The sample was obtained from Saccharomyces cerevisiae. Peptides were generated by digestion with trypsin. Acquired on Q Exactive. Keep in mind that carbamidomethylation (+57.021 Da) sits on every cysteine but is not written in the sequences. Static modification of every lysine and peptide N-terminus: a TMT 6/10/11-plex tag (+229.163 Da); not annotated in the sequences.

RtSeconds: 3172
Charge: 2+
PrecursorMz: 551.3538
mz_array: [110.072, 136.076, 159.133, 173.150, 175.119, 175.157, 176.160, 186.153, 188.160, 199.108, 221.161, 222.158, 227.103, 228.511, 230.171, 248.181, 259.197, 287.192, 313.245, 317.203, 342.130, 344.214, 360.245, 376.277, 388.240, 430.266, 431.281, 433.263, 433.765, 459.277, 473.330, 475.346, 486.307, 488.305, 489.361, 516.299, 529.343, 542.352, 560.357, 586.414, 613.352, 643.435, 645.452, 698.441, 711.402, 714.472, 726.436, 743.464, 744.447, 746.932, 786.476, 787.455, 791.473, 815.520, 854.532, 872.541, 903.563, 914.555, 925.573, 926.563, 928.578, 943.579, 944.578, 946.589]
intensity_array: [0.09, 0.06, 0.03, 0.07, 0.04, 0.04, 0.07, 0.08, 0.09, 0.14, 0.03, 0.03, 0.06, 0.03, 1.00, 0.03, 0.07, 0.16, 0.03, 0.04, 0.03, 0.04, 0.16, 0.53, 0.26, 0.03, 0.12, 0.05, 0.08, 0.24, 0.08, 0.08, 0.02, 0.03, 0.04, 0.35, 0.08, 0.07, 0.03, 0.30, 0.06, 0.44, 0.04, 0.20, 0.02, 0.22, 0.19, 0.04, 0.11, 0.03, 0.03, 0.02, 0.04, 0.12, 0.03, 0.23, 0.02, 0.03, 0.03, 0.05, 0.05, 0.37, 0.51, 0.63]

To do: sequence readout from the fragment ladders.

A precursor at m/z 551.3538 with charge 2+ means a neutral mass of 1100.693 Da.

y ladder as read from the C-terminus, with water plus a proton (19.018) as the base:
y1 376.277: +357.259 = K(+229.16)
y2 489.361: +113.084 = L/I
y3 586.414: +97.053 = P
y4 643.435: +57.021 = G
y5 714.472: +71.037 = A
y6 815.520: +101.048 = T
Remaining mass between the last y ion and MH+: 286.18 = G with the terminal +229.16

b ions, from the N-terminus, starting at a proton (1.007):
b1 287.192: +286.185 = G with the terminal +229.16
b2 388.240: +101.048 = T
b3 459.277: +71.037 = A
b4 516.299: +57.022 = G
b5 613.352: +97.053 = P
b6 726.436: +113.084 = L/I
Delta mass, final b ion to full peptide (MH+ minus water): 357.25 = K(+229.16)

matched_peptide = GTAGPLK; calculated_mass = 1100.696 Da. These steps cannot tell L from I.

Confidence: 0.99
Annotation:
230.171: tag ion
259.197: a(1)
287.192: b(1)
360.245: a(2)
376.277: y(1)
388.240: b(2)
431.281: a(3)
459.277: b(3)
488.305: a(4)
489.361: y(2)
516.299: b(4)
542.352: prec-H2O(2+)
586.414: y(3)
613.352: b(5)
643.435: y(4)
698.441: a(6)
714.472: y(5)
726.436: b(6)
815.520: y(6)